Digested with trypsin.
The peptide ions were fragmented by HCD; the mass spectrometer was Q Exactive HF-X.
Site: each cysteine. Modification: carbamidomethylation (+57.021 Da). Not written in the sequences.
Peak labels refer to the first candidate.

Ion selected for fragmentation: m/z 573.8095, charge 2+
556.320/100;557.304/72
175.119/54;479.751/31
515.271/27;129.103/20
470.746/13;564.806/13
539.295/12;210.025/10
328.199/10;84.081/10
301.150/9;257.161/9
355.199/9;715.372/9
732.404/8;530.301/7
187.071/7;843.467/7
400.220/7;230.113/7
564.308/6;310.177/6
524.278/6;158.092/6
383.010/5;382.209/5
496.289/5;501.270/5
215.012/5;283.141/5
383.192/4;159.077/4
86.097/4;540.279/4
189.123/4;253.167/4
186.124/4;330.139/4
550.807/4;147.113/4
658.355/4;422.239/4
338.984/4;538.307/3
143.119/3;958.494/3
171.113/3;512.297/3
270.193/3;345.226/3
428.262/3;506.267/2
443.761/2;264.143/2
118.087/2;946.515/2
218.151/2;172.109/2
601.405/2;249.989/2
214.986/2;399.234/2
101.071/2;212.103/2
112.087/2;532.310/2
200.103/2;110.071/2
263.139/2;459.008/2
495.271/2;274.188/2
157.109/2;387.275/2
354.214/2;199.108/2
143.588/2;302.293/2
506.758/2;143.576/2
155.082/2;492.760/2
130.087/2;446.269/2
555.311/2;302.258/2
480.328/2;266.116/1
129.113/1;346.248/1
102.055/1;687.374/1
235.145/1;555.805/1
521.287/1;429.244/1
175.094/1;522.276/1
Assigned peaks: 118.09 (y1 +V), 189.12 (y2 +A), 270.19 (b2 +IR), 428.26 (b4 +TG), 557.30 (b5 +E), 658.36 (b6 +T), 715.37 (b7 +G), 843.47 (b8 +K), 422.24 (b8++), 958.49 (b9 +D), 479.75 (b9++), 515.27 (b10++ +A), 171.11 (y2-H2O), 253.17 (b2-NH3), 354.21 (b3-NH3), 539.30 (b5-H2O), 540.28 (b5-NH3), 470.75 (b9-H2O++), 506.27 (b10-H2O++), 506.76 (b10-NH3++), 687.37 (a7), 564.81 (precursor-H2O++), 301.15 (int GKD), 84.08 (Imm-K-NH3), 86.10 (Imm-L/I), 102.06 (Imm-E), 112.09 (Imm-R-NH3), 129.11 (Imm-R)
Peptide candidates:
1. IRTGETGKDAV (prob. 99%)
Modifications: none
Precursor error: +0.3 ppm
Bonds covered: 8 of 10
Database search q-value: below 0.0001
Order not shown by the fragments: I1-R2, T3-G4